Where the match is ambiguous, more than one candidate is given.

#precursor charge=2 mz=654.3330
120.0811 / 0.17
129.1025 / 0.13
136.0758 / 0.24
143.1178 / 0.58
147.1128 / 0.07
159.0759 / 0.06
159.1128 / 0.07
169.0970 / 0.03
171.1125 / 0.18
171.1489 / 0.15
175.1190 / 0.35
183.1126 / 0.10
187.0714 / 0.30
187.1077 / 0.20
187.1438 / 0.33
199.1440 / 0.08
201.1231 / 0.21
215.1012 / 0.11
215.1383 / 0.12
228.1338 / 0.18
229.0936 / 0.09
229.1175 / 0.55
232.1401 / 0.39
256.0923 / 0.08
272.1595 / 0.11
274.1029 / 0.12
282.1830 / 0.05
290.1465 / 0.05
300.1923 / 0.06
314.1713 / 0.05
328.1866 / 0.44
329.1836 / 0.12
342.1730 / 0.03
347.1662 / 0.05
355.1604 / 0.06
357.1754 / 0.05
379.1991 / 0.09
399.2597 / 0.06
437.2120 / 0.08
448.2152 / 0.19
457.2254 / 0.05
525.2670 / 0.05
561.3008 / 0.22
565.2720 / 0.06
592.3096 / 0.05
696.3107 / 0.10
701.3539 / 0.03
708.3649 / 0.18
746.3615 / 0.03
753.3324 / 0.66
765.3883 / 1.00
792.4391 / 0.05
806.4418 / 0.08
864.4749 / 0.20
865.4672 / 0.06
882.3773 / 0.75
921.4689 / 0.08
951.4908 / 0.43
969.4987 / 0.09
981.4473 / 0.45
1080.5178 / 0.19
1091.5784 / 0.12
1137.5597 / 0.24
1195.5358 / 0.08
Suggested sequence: no peptide assigned

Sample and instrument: Digest: trypsin. Acquired on Q Exactive HF with HCD.